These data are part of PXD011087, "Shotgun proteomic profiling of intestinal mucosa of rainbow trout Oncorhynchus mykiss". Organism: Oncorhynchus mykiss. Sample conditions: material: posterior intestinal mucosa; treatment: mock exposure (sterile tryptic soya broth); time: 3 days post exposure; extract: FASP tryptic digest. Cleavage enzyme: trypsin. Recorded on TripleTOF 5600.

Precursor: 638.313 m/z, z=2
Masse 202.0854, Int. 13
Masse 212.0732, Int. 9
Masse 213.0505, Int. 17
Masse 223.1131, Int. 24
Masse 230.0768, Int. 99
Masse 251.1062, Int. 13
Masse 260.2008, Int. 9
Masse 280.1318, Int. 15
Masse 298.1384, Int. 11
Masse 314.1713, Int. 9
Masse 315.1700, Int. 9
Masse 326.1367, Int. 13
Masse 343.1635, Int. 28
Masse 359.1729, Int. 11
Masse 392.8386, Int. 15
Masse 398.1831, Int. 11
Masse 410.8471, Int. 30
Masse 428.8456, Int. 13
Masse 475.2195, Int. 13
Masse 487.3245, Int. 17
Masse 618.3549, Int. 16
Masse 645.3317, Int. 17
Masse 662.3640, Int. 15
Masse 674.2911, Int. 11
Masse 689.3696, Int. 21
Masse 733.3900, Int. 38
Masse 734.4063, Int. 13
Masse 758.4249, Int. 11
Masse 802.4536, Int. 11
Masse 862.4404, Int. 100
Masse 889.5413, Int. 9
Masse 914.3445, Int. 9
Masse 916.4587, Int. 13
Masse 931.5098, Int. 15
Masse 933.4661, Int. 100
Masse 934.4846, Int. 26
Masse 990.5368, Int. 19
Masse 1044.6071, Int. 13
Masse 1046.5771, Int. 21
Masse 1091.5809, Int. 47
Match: DNLAEDMNLLK
Confidence: 50%
Competing matches: DNLAEDMNLIK, probability 50%
The I/L forms fit the peaks equally well.
Annotated peaks (best match): 202.0854 is a2, 213.0505 is b2-NH3, 230.0768 is b2, 260.2008 is y2, 314.1713 is int(LAE), 315.1700 is a3, 326.1367 is b3-NH3, 343.1635 is b3, 359.1729 is int(MNL), 487.3245 is y4, 618.3549 is y5, 733.3900 is y6, 862.4404 is y7, 916.4587 is y8-NH3, 933.4661 is y8